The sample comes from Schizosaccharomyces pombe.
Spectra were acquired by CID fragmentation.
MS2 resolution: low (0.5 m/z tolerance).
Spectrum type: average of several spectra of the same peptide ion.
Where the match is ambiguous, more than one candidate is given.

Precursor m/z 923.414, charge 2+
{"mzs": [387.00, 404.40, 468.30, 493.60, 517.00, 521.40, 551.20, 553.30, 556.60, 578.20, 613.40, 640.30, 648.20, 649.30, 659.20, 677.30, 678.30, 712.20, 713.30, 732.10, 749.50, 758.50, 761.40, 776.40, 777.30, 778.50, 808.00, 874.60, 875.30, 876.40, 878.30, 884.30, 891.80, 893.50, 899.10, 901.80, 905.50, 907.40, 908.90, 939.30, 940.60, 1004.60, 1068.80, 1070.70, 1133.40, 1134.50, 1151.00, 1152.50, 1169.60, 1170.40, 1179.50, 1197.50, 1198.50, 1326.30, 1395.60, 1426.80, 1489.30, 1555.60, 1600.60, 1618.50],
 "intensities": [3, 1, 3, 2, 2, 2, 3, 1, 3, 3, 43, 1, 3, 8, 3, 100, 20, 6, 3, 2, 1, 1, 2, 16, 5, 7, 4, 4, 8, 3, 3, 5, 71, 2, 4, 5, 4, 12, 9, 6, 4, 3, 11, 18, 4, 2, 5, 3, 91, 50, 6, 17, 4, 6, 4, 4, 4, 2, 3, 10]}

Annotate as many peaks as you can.
649.30 = b5 | 659.20 = y5-H2O | 677.30 = y5 | 678.30 = y5 isotope | 761.40 = b6-NH3 | 776.40 = y6 | 777.30 = y6 isotope | 778.50 = b6 | 907.40 = b7 | 939.30 = y7 | 1068.80 = y8 | 1070.70 = b8 | 1152.50 = b9-NH3 | 1169.60 = b9 | 1170.40 = b9 isotope | 1179.50 = y9-H2O | 1197.50 = y9 | 1198.50 = y9 isotope | 1395.60 = b11 | 1600.60 = y12-H2O | 1618.50 = y12

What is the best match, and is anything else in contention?
VKEYEEEYVPEM(+15.99)ER (99%)